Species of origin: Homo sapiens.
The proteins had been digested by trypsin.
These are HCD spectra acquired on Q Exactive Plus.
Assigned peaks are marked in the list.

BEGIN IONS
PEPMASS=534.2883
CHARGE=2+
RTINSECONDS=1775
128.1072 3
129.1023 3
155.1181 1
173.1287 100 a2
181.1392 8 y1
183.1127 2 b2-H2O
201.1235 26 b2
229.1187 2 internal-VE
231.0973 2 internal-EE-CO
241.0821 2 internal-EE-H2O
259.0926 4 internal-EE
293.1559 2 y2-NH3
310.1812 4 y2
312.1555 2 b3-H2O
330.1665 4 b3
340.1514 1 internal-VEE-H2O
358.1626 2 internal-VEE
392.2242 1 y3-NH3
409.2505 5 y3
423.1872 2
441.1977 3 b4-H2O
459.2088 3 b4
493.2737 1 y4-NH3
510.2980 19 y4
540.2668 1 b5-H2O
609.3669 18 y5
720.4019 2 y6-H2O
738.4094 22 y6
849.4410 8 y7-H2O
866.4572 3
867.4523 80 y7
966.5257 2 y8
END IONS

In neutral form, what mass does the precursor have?
That works out to 1066.562 Da: (m/z − 1.00728) × 2.

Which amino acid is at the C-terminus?
Arginine, i.e. R.

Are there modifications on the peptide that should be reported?
Yes. To report: a heavy SILAC label on R9.

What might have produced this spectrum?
{"TVEEVTVER(+6.02)": 0.99}

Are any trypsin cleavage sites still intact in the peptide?
It has none.